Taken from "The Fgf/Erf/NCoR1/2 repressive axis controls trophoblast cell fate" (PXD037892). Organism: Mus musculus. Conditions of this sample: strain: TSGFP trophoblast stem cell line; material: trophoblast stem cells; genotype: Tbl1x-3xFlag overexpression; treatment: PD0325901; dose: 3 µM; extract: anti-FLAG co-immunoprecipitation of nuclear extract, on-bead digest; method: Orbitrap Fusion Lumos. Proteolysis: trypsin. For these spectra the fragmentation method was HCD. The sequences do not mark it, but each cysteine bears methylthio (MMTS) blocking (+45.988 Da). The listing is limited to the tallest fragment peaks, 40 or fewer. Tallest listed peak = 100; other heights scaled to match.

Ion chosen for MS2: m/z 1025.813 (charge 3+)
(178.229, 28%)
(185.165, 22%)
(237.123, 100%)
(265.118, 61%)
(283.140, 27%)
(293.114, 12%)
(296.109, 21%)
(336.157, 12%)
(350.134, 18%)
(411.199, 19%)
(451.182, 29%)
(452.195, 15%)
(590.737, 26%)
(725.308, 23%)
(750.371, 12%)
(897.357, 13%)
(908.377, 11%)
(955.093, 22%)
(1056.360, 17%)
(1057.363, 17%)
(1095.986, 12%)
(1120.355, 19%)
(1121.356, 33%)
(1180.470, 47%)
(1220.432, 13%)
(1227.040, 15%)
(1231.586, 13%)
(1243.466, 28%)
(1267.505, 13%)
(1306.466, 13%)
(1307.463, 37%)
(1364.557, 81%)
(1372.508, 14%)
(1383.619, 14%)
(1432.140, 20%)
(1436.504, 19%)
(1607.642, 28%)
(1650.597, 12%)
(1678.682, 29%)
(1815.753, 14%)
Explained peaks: a2 = 185.165 | PGQ internal = 283.140 | PGQQ internal = 411.199 | y11++ = 590.737 | y6 = 725.308 | y8 = 897.357 | y17++ = 908.377 | y26+++ = 955.093 | y20++ = 1095.986 | y11 = 1180.470 | y22++ = 1227.040 | y12 = 1267.505 | y13 = 1364.557 | y25++ = 1383.619 | y26++ = 1432.140 | y15 = 1607.642 | y16 = 1678.682 | y17 = 1815.753
Proposed sequence: VLPGQQYVYVLHANEPSPGEGDSNCVTR (prob. 0.90)
Modifications: only the fixed ones; Molecular formula: C132H203N37O44S2; Matched intensity: 45%; Backbone bonds with an ion: 12 of 27; Protein match: Ceruloplasmin (Cp, Q61147); Location: 149-176; Taxon: Mus musculus; Residues whose order the peaks leave open: V1-L2, G4-Q6, Y7-V8, Y9-L11, N14-E15, P18-E20, G21-D22, S23-R28
Looks chimeric with: TYADYESVNECM[+15.9949]EGVCK, 2+, precursor 1024.88. Ions: b2 = 265.118 | y2 = 296.109 | b3 = 336.157 | b4 = 451.182 | y9 = 1120.355 | y11 = 1306.466